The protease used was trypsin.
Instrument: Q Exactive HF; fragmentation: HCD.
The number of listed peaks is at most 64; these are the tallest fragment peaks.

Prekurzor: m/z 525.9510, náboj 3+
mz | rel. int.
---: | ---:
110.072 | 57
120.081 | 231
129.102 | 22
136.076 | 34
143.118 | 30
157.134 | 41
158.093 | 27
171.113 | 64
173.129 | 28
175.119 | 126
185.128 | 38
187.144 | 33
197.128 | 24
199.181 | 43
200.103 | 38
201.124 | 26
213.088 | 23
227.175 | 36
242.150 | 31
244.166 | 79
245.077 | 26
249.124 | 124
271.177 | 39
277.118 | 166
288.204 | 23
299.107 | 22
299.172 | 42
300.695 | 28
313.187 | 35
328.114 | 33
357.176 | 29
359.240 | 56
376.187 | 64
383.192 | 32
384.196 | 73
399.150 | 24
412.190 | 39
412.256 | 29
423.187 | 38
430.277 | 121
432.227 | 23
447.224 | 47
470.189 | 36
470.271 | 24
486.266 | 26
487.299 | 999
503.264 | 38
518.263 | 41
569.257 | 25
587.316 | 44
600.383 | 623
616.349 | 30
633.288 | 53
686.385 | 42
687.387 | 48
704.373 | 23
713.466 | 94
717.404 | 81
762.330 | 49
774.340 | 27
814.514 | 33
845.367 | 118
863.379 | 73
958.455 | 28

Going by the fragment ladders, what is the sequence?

Neutral precursor mass: 1574.831 Da, from m/z 525.9510 at charge 3+.

y ladder from the C-terminus, baseline water + proton = 19.018:
y1 175.119: +156.101 = R
y2 288.204: +113.085 = L/I
y3 359.240: +71.036 = A
y4 430.277: +71.037 = A
y5 487.299: +57.022 = G
y6 600.383: +113.084 = L/I
y7 713.466: +113.083 = L/I
y8 814.514: +101.048 = T
The gap from the last y ion to the whole peptide (MH+) is 761.32, which corresponds to a gap that this step does not resolve

b series, reading in from the N-terminus, initial value a proton (1.007):
b2 277.118: +276.111 = a mass that would fit E + F
b3 376.187: +99.069 = V
b4 447.224: +71.037 = A
b5 518.263: +71.039 = A
b6 633.288: +115.025 = D
b7 762.330: +129.042 = E
b8 863.379: +101.049 = T

Result: {276.111}VAADETLLGAALR, incomplete where a mass is shown. L = Leu or Ile.

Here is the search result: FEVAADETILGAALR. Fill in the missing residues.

276.111: FE, 276.111 by calculation
Peptide mass: 1574.830 Da (calculated).

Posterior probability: 99%
Peak identities: y1 175.119; y2 288.204; y3 359.240; y4 430.277; y5 487.299; y6 600.383; y6²⁺ 300.695; y7 713.466; y8 814.514; b2 277.118; b3 376.187; b4 447.224; b5 518.263; b6 633.288; b7 762.330; b8 863.379; y1-NH3 158.093; y2-NH3 271.177; y5-NH3 470.271; b8-H2O 845.367; b9-H2O 958.455; a2 249.124; int(VA-CO) 143.118; int(AL-CO) 157.134; int(VA) 171.113; int(AL) 185.128; int(IL-CO) 199.181; int(GAA) 200.103; int(IL) 227.175; int(VAA) 242.150; int(DE) 245.077; int(LGAA) 313.187; int(VAAD) 357.176; imm(F) 120.081